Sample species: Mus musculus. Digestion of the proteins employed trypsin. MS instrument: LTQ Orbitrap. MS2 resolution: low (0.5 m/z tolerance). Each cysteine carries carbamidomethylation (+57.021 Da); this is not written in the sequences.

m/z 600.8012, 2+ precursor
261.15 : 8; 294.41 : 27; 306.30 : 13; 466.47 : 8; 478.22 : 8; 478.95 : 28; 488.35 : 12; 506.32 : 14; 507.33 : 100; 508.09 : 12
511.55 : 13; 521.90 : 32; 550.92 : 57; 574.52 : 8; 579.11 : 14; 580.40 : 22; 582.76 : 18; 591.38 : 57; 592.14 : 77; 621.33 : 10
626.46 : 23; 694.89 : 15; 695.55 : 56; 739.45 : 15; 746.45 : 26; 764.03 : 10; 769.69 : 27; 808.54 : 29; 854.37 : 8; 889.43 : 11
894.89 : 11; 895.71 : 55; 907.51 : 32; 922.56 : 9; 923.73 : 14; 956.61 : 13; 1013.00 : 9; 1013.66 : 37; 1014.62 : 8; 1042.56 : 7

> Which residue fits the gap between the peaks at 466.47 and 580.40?
The step is 113.93; asparagine (N) has residue mass 114.04 and matches it.

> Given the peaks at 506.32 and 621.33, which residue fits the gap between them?
The two peaks differ by 115.01; this matches aspartate (D), residue mass 115.03.

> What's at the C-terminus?
R, arginine.

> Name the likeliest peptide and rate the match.
TGFSLDNGDLR[+6.0201], confident, 99%

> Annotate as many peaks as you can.
294.41 [y(2)] | 306.30 [b(3)] | 466.47 [y(4)] | 478.22 [a(5)] | 488.35 [b(5)-H2O] | 506.32 [b(5)] | 521.90 [y(9)^2] | 580.40 [y(5)] | 592.14 [p-H2O^2] | 621.33 [b(6)] | 695.55 [y(6)] | 808.54 [y(7)] | 889.43 [b(9)-H2O] | 895.71 [y(8)] | 907.51 [b(9)] | 1042.56 [y(9)]

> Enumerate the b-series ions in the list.
b3, b5, b6 and b9.

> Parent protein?
NSFL1 cofactor p47 (Nsfl1c, Q9CZ44), residues 189 to 199.